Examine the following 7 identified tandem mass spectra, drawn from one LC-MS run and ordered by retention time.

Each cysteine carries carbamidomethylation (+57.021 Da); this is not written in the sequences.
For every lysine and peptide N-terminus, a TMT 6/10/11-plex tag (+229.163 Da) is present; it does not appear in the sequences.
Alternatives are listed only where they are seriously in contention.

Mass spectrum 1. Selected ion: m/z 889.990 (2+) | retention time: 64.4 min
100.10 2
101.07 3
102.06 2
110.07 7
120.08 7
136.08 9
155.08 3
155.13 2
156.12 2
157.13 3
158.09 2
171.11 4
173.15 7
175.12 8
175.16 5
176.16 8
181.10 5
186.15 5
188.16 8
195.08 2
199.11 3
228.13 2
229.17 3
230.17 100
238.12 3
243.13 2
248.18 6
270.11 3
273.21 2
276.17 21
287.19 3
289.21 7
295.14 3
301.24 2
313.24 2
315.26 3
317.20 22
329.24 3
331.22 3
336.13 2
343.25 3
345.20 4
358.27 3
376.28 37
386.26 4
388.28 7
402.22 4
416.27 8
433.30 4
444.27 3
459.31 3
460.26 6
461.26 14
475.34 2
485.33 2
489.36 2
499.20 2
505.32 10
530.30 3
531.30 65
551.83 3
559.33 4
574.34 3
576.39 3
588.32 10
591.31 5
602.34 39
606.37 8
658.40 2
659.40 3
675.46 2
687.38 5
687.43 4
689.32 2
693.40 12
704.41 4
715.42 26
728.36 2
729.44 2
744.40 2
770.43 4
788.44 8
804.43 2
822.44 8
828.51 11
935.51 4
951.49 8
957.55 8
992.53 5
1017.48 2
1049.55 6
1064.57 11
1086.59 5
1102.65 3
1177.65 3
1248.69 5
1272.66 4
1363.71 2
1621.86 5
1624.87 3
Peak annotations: Imm-E at 102.06, intact tag at 230.17, internal-LE at 243.13, a1 at 289.21, b1 at 317.20, y1-18 at 358.27, y1 at 376.28, a2 at 388.28, b2 at 416.27, y2 at 505.32, b3 at 531.30, a4 at 574.34, b4 at 602.34, y3 at 606.37, a5 at 687.43, y4 at 693.40, b5 at 715.42, y5-18 at 804.43, y5 at 822.44, b6 at 828.51, y6 at 951.49, b7 at 957.55, y7 at 1064.57, b8 at 1086.59, y8 at 1177.65, y9 at 1248.69, y10 at 1363.71
Proposed peptides:
1. SVDAILEESTEK (0.90)

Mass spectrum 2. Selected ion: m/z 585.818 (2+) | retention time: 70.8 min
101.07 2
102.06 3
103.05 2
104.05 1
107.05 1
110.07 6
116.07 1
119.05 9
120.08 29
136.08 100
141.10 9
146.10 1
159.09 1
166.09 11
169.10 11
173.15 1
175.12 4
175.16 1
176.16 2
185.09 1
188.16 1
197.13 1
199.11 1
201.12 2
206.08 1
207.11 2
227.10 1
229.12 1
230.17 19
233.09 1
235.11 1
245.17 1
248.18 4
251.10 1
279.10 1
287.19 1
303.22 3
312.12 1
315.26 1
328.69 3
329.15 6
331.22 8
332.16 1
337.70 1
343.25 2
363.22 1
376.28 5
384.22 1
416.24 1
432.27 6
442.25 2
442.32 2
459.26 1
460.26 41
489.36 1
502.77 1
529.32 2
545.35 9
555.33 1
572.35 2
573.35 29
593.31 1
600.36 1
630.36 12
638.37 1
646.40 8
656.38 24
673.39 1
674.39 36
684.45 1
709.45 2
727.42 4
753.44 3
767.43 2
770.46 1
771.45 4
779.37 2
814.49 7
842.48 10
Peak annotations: Imm-E at 102.06, Imm-F at 120.08, Imm-Y at 136.08, internal-PA-28 at 141.10, y1 at 166.09, internal-PA at 169.10, internal-TP at 199.11, internal-AY-28 at 207.11, intact tag at 230.17, internal-AY at 235.11, a1 at 303.22, y2 at 329.15, b1 at 331.22, internal-PAY at 332.16, a2 at 432.27, b2-18 at 442.25, b2 at 460.26, a3 at 545.35, b3-18 at 555.33, b3 at 573.35, a4 at 646.40, b4-18 at 656.38, b4 at 674.39, b5-18 at 753.44, b5 at 771.45, a6 at 814.49, b6 at 842.48
Proposed peptides:
1. TELTPAYF (0.99)

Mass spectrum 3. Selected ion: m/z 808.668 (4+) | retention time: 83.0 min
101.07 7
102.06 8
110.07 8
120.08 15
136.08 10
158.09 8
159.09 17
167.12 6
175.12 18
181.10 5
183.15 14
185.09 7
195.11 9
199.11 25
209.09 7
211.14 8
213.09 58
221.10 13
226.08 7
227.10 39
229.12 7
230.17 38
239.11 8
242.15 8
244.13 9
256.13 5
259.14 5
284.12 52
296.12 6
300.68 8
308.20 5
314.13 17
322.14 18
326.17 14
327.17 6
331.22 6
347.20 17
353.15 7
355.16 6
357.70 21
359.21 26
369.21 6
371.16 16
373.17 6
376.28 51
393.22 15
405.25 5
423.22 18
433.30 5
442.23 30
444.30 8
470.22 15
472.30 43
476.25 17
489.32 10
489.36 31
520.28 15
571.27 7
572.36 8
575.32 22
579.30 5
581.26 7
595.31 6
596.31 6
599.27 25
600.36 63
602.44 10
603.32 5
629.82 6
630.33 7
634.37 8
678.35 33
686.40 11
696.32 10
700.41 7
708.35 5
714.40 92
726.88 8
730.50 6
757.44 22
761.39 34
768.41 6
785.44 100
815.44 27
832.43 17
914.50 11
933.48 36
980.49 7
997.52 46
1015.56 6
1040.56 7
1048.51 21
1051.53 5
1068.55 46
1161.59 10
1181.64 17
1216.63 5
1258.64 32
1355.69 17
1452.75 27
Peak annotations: Imm-Q at 101.07, Imm-E at 102.06, y1-17 at 158.09, Imm-W at 159.09, internal-PP-28 at 167.12, y1 at 175.12, internal-IP-28 at 183.15, internal-PD-28 at 185.09, internal-PP at 195.11, internal-PE-28 at 199.11, internal-PE-18 at 209.09, internal-IP at 211.14, internal-PD at 213.09, internal-PE at 227.10, internal-VE at 229.12, intact tag at 230.17, internal-LQ at 242.15, internal-SGV at 244.13, y2-17 at 259.14, internal-APD at 284.12, internal-PES-18 at 296.12, internal-PPL at 308.20, internal-PES at 314.13, internal-VEP at 326.17, a1 at 331.22, y3 at 347.20, internal-APDA at 355.16, b1 at 359.21, internal-PESG at 371.16, internal-ESGV at 373.17, internal-PPPL at 405.25, internal-VEPP at 423.22, a2 at 444.30, internal-PESGV at 470.22, b2 at 472.30, y4 at 476.25, internal-PPPLD at 520.28, a3 at 572.36, y5 at 575.32, internal-PPLDTA at 595.31, internal-PESGVE at 599.27, b3 at 600.36, y11^2 at 629.82, y11^2+i at 630.33, y12^2 at 678.35, a4 at 686.40, b4 at 714.40, y13^2 at 726.88, a5 at 757.44, y6 at 761.39, b5-17 at 768.41, b5 at 785.44, y7 at 832.43, y8 at 933.48, b7-17 at 980.49, b7 at 997.52, a8 at 1040.56, y9 at 1048.51, b8-17 at 1051.53, b8 at 1068.55, y10 at 1161.59, b9 at 1181.64, y11 at 1258.64, y12 at 1355.69, y13 at 1452.75
Proposed peptides:
1. ELQNAPDAIPESGVEPPPLDTAWVEATR (0.99)

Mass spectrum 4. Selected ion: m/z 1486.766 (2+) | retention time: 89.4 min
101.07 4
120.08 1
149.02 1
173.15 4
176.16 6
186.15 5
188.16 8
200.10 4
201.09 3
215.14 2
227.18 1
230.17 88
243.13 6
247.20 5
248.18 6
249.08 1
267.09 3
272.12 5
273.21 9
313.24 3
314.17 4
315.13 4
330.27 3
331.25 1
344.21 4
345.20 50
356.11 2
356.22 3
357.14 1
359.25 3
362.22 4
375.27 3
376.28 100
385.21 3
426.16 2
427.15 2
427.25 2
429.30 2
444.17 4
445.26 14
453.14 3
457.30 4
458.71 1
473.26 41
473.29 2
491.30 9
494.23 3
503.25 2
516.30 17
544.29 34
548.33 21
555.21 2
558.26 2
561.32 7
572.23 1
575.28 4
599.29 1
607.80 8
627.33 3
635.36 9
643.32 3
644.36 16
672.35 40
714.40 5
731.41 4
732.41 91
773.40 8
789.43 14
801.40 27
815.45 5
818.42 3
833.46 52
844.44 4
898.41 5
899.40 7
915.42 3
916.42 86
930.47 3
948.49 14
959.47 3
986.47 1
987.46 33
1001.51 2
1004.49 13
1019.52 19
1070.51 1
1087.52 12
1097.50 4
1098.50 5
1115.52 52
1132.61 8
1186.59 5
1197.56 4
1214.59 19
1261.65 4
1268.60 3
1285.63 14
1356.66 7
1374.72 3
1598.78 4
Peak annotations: Imm-Q at 101.07, internal-QA at 200.10, internal-AE at 201.09, internal-EI-28 at 215.14, internal-IL at 227.18, intact tag at 230.17, internal-EI at 243.13, internal-AAE at 272.12, internal-AEI at 314.17, internal-DAQ at 315.13, b1 at 345.20, internal-EIL at 356.22, internal-PSGD at 357.14, y1-17 at 359.25, y1 at 376.28, internal-AAEI at 385.21, internal-AEIL at 427.25, internal-AQED at 444.17, a2 at 445.26, b2 at 473.26, y2-18 at 473.29, y2 at 491.30, a3 at 516.30, b3 at 544.29, y3 at 548.33, y4 at 635.36, a4 at 644.36, b4 at 672.35, y5-18 at 714.40, y5 at 732.41, a5 at 773.40, b5 at 801.40, y6-18 at 815.45, y6 at 833.46, b6-18 at 898.41, b6-17 at 899.40, b6 at 916.42, y7-18 at 930.47, y7 at 948.49, a7 at 959.47, b7 at 987.46, y8-18 at 1001.51, y8 at 1019.52, a8 at 1087.52, b8-18 at 1097.50, b8-17 at 1098.50, b8 at 1115.52, y9 at 1132.61, a9 at 1186.59, b9-17 at 1197.56, b9 at 1214.59, y10 at 1261.65, b10-17 at 1268.60, b10 at 1285.63, b11 at 1356.66, y11 at 1374.72, b13 at 1598.78
Proposed peptides:
1. DQAQEDAQVAAEILEIADTPSGDK (0.99)

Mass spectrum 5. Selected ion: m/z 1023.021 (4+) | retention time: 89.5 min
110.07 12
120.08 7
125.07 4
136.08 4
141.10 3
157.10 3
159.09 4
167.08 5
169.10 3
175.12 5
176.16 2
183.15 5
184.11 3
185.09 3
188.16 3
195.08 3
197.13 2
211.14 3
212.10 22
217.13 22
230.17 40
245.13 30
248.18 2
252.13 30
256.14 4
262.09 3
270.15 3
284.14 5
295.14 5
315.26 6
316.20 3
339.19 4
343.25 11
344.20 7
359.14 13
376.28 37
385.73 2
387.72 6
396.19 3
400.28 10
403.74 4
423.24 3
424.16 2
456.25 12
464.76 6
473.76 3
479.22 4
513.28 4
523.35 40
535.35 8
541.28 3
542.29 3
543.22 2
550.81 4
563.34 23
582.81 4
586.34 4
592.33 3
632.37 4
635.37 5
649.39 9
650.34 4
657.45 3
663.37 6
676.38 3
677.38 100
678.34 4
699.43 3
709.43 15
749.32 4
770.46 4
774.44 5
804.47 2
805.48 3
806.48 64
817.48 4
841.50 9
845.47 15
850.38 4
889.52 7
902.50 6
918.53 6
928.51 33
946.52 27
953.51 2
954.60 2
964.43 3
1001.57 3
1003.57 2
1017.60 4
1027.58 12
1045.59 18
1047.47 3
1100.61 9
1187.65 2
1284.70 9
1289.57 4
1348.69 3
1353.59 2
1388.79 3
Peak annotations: Imm-H at 110.07, Imm-F at 120.08, Imm-Y at 136.08, internal-PA-28 at 141.10, internal-PS-28 at 157.10, Imm-W at 159.09, internal-PS-18 at 167.08, internal-PA at 169.10, internal-PI-28 at 183.15, internal-NP-28 at 184.11, internal-PS at 185.09, internal-VP at 197.13, internal-PI at 211.14, internal-NP at 212.10, internal-PF-28 at 217.13, intact tag at 230.17, internal-PF at 245.13, internal-PAT-18 at 252.13, internal-PW-28 at 256.14, internal-NM(ox) at 262.09, internal-PAT at 270.15, internal-PW at 284.14, a1 at 315.26, b1 at 343.25, internal-VPF at 344.20, internal-PNM(ox) at 359.14, y1 at 376.28, internal-PSPN at 396.19, b2 at 400.28, y4^2 at 403.74, internal-HGDN at 424.16, y2 at 523.35, a3 at 535.35, internal-PISGW at 541.28, internal-PSPNM(ox) at 543.22, y7-64^2 at 550.81, b3 at 563.34, y7^2 at 582.81, a4 at 649.39, b4 at 677.38, internal-PISGWH at 678.34, y3 at 709.43, b5 at 774.44, y4 at 806.48, a6 at 817.48, b6 at 845.47, y5-64 at 889.52, a7 at 918.53, b7-18 at 928.51, b7 at 946.52, y5 at 953.51, b8-18 at 1027.58, b8 at 1045.59, y7-64 at 1100.61, y8-64 at 1187.65, y9-64 at 1284.70, y9 at 1348.69, b11 at 1388.79
Proposed peptides:
1. IGYNPATVPFVPISGWHGDNM(ox)LEPSPNM(ox)PWFK (0.99)
Likely interfering peptide: VEQIAAIAQELNELDYHDAVNVNDR (3+, m/z 1023.52): y1 at 175.12, b3 at 586.34, b4 at 699.43, b5 at 770.46, b6 at 841.50

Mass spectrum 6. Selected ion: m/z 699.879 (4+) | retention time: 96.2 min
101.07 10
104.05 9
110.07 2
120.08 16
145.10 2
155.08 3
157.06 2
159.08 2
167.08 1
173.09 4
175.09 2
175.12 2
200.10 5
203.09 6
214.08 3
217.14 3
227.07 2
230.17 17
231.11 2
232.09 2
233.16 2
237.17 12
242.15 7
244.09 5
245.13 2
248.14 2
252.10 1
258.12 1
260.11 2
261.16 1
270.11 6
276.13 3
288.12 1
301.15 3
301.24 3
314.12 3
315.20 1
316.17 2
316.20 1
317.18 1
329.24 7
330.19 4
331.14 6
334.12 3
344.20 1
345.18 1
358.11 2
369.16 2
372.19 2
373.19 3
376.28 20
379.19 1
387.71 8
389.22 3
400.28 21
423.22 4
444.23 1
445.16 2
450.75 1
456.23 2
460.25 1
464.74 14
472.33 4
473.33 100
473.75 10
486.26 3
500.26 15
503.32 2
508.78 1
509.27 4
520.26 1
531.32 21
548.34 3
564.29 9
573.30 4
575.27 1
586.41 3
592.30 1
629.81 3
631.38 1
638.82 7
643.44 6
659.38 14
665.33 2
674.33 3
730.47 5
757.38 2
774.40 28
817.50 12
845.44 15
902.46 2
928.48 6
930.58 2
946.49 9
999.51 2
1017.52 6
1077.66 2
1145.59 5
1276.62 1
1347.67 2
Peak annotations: Imm-Q at 101.07, Imm-M at 104.05, Imm-F at 120.08, internal-AT-28 at 145.10, internal-AT-18 at 155.08, internal-AT at 173.09, internal-AM-28 at 175.09, internal-AQ at 200.10, internal-AM at 203.09, internal-SSG-18 at 214.08, internal-ML-28 at 217.14, intact tag at 230.17, internal-SSG at 232.09, internal-FI-28 at 233.16, y2^2 at 237.17, internal-LQ at 242.15, internal-QD at 244.09, internal-ML at 245.13, internal-QF-28 at 248.14, internal-MQ at 260.11, internal-FI at 261.16, internal-DAT-18 at 270.11, internal-QF at 276.13, internal-DAT at 288.12, internal-TAQ at 301.15, a1 at 301.24, internal-AML at 316.17, b1 at 329.24, internal-AMQ at 331.14, internal-MAM at 334.12, internal-ISSG at 345.18, internal-ATAQ at 372.19, internal-MLQ at 373.19, y1 at 376.28, internal-LQF at 389.22, b2 at 400.28, internal-AMLQ at 444.23, y2 at 473.33, a3 at 503.32, internal-MLQF at 520.26, b3 at 531.32, y3 at 586.41, a4 at 631.38, y4 at 643.44, b4 at 659.38, y5 at 730.47, b5-17 at 757.38, b5 at 774.40, y6 at 817.50, b6 at 845.44, b7-18 at 928.48, y7 at 930.58, b7 at 946.49, b8-18 at 999.51, b8 at 1017.52, y8 at 1077.66, b9 at 1145.59, b10 at 1276.62, b11 at 1347.67
Proposed peptides:
1. VAMQDATAQMAMLQFISSGLPK (0.99)

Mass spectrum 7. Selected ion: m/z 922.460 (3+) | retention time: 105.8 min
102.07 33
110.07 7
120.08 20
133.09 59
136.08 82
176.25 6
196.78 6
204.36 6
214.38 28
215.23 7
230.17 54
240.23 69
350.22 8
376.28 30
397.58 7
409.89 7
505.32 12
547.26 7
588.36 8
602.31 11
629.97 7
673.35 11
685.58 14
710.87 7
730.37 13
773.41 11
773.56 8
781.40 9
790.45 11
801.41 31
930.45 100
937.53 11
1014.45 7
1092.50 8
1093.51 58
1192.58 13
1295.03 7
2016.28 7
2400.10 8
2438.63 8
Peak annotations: Imm-F at 120.08, Imm-Y at 136.08, intact tag at 230.17, y1 at 376.28, y2 at 505.32, y3-64 at 588.36, b3 at 602.31, b4 at 673.35, b5 at 730.37, y5-64 at 790.45, b6 at 801.41, b7 at 930.45, b8 at 1093.51, b9 at 1192.58
Proposed peptides:
1. WGEAGAEYVVESTGVFTTM(ox)EK (0.90)

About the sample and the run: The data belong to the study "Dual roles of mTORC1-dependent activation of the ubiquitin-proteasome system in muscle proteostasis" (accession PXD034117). The sample derives from Mus musculus. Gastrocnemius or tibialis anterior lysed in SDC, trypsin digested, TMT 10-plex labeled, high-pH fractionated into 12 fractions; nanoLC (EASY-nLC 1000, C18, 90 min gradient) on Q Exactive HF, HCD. Conditions of this sample: material: skeletal muscle. Protease used: trypsin. Acquisition instrument: Q Exactive HF.